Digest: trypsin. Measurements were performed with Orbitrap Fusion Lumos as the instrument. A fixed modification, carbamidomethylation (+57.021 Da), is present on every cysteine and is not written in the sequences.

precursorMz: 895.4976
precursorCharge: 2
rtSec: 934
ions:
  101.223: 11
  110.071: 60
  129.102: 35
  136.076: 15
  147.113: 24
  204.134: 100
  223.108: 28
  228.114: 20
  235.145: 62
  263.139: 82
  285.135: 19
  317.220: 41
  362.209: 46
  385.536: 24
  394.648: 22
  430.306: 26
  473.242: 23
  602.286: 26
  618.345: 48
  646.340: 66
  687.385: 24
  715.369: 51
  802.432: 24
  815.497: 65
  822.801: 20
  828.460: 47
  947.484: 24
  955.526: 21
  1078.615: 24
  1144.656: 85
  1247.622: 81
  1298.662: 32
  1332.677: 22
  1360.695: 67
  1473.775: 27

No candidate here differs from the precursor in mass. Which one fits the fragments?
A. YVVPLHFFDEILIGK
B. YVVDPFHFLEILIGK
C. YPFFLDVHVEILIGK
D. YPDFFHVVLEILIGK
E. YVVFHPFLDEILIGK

YVVFHPFLDEILIGK, option E. In terms of matched b and y ions, the counts are 9 for A, 9 for B, 7 for C, 7 for D and 11 for E.

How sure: 0.99
Peak identities: 110.071 H immonium, 129.102 y1-H2O, 136.076 Y immonium, 147.113 y1, 204.134 y2, 235.145 a2, 263.139 b2, 285.135 internal-FH, 317.220 y3, 362.209 b3, 430.306 y4, 473.242 internal-PFLD, 602.286 internal-PFLDE, 618.345 a5, 646.340 b5, 715.369 internal-PFLDEI, 1144.656 y10, 1247.622 b10, 1360.695 b11, 1473.775 b12